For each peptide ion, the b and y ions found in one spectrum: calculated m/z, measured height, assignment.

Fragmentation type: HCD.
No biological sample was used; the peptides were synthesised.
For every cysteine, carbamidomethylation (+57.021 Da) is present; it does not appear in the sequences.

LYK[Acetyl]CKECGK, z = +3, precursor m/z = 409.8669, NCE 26
```
* 147.113 <2> (y1)
* 204.134 <3> (y2)
* 277.155 <2> (b2)
* 364.165 <6> (y3)
* 391.170 <6> (y6^2+)
* 447.260 <1> (b3)
* 476.223 <76> (y7^2+)
* 493.208 <5> (y4)
* 557.755 <100> (y8^2+)
* 621.302 <4> (y5)
* 781.333 <11> (y6)
```

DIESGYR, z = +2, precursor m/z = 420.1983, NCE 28
```
* 175.119 <5> (y1)
* 229.118 <16> (b2)
* 338.182 <2> (y2)
* 358.161 <2> (b3)
* 395.204 <8> (y3)
* 482.236 <37> (y4)
* 611.278 <100> (y5)
```

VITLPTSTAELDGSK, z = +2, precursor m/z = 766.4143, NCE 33
```
* 147.113 <3> (y1)
* 213.160 <69> (b2)
* 234.145 <2> (y2)
* 291.166 <12> (y3)
* 314.207 <78> (b3)
* 406.193 <10> (y4)
* 427.292 <2> (b4)
* 519.277 <16> (y5)
* 553.272 <29> (y11^2+)
* 609.814 <3> (y12^2+)
* 648.320 <11> (y6)
* 719.357 <10> (y7)
* 820.405 <8> (y8)
* 907.437 <18> (y9)
* 1008.484 <13> (y10)
* 1105.537 <100> (y11)
* 1218.621 <6> (y12)
* 1319.669 <13> (y13)
```

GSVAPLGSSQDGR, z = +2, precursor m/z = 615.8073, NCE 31
```
* 175.119 <3> (y1)
* 232.140 <12> (y2)
* 244.129 <36> (b3)
* 315.166 <13> (b4)
* 347.167 <2> (y3)
* 410.201 <2> (y8^2+)
* 412.219 <1> (b5)
* 458.728 <54> (y9^2+)
* 494.246 <14> (y10^2+)
* 525.303 <1> (b6)
* 562.258 <5> (y5)
* 649.290 <7> (y6)
* 706.311 <34> (y7)
* 819.396 <12> (y8)
* 916.448 <100> (y9)
* 987.485 <10> (y10)
```

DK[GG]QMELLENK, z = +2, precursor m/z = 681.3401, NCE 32
```
* 147.113 <28> (y1)
* 261.156 <100> (y2)
* 358.172 <31> (b2)
* 390.198 <43> (y3)
* 486.231 <33> (b3)
* 503.282 <45> (y4)
* 616.366 <31> (y5)
* 623.827 <15> (y9^2+)
* 745.409 <46> (y6)
* 859.398 <14> (b6)
* 876.450 <87> (y7)
* 972.482 <12> (b7)
* 1004.508 <68> (y8)
* 1101.525 <8> (b8)
```

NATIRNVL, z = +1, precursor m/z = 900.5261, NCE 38
```
* 186.087 <100> (b2)
* 287.135 <80> (b3)
* 501.314 <33> (y4)
* 556.320 <61> (b5)
* 614.398 <12> (y5)
* 670.363 <30> (b6)
* 769.432 <16> (b7)
```

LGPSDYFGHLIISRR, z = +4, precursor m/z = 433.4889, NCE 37
```
* 171.113 <14> (b2)
* 175.119 <58> (y1)
* 298.859 <9> (y7^3+)
* 317.866 <3> (y8^3+)
* 322.714 <7> (y5^2+)
* 331.220 <1> (y2)
* 366.889 <4> (y9^3+)
* 379.256 <21> (y6^2+)
* 418.252 <10> (y3)
* 447.785 <24> (y7^2+)
* 476.296 <70> (y8^2+)
* 520.948 <3> (y13^3+)
* 531.336 <13> (y4)
* 549.830 <89> (y9^2+)
* 631.362 <100> (y10^2+)
* 644.420 <17> (y5)
* 688.875 <38> (y11^2+)
* 732.391 <85> (y12^2+)
* 757.504 <12> (y6)
* 894.563 <2> (y7)
* 951.585 <1> (y8)
```

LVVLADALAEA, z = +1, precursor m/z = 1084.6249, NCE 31
```
* 213.160 <60> (b2)
* 290.135 <5> (y3)
* 312.228 <85> (b3)
* 425.312 <33> (b4)
* 496.349 <33> (b5)
* 611.376 <56> (b6)
* 682.413 <100> (b7)
* 795.497 <23> (b8)
* 866.535 <8> (b9)
```

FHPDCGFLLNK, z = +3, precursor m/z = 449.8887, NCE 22
```
* 147.113 <7> (y1)
* 244.166 <18> (y4^2+)
* 261.156 <25> (y2)
* 285.135 <14> (b2)
* 317.700 <12> (y5^2+)
* 329.126 <8> (b5^2+)
* 357.637 <17> (b6^2+)
* 374.240 <71> (y3)
* 426.226 <2> (y7^2+)
* 431.171 <14> (b7^2+)
* 487.324 <100> (y4)
* 487.713 <6> (b8^2+)
* 497.214 <7> (b4)
* 532.266 <13> (y9^2+)
* 634.392 <26> (y5)
* 657.245 <7> (b5)
* 691.414 <16> (y6)
* 714.266 <70> (b6)
* 861.335 <41> (b7)
* 974.419 <6> (b8)
```